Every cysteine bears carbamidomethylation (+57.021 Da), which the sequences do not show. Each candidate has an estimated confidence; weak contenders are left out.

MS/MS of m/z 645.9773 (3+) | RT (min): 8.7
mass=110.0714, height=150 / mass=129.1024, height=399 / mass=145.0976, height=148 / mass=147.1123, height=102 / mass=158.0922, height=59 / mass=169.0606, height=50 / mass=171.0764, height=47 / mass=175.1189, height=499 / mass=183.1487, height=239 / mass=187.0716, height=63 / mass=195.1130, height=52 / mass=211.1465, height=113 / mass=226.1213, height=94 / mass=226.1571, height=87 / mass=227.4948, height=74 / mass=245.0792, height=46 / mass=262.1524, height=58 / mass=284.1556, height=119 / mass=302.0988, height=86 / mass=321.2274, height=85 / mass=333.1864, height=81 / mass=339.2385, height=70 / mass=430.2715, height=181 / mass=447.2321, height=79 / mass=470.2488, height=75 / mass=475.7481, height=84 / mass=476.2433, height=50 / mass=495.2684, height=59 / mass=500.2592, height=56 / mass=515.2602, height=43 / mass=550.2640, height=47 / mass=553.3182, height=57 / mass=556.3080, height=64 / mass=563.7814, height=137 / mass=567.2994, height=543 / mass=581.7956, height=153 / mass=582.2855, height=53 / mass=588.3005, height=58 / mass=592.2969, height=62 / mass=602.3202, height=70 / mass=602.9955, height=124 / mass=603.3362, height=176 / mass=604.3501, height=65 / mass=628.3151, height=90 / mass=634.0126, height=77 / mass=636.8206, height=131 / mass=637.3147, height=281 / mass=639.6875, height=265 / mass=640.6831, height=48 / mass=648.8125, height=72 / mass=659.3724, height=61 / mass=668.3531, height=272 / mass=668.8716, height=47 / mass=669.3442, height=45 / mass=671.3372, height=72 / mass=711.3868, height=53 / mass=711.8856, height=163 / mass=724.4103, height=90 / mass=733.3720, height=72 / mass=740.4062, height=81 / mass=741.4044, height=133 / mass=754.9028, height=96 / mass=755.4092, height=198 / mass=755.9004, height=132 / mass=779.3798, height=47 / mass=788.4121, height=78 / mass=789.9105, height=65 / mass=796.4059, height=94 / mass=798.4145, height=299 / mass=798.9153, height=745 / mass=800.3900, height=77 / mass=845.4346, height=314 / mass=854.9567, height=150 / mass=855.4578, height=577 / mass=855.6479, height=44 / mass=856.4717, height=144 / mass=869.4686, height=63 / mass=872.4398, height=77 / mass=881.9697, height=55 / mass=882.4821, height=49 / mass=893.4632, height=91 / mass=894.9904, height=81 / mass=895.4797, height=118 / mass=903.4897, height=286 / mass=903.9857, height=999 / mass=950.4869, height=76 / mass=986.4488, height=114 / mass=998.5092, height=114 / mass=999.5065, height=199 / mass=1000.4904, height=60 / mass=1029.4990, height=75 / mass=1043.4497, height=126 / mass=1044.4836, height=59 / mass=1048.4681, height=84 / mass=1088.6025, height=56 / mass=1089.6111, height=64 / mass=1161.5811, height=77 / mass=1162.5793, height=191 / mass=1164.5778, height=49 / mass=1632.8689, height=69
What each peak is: 110.0714 (immonium H), 158.0922 (y1-NH3), 175.1189 (y1), 211.1465 (b2-NH3), 262.1524 (y2), 284.1556 (y5++), 333.1864 (y3), 447.2321 (y8++), 470.2488 (y4), 475.7481 (y9++), 550.2640 (y5-NH3), 556.3080 (b5), 567.2994 (y5), 668.3531 (y6), 671.3372 (b6), 779.3798 (y7-NH3), 796.4059 (y7), 800.3900 (b7), 893.4632 (y8), 950.4869 (y9), 986.4488 (b9), 1043.4497 (b10), 1048.4681 (y10-NH3)
Top hit: KVQAEDEADGPQTPHASR
Estimated confidence: high, 99%
Next best: -
Modifications: none; Matched intensity: 23%; Bond coverage: 12 of 17; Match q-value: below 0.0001; From protein: CAP-Gly domain containing linker protein 1 (CLIP1, A0A3Q1MMB2); Residues: 127-144; Precursor neutral mass: 1934.910 Da; Order not fixed by the main ion series: K1-E5, A8-D9

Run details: Derived from Bos taurus. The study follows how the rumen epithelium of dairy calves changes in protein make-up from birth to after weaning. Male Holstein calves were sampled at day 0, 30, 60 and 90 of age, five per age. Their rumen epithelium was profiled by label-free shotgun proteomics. Experimental condition: strain: Holstein; material: rumen epithelium. Protein cleavage by trypsin. These are HCD spectra acquired on Q Exactive HF.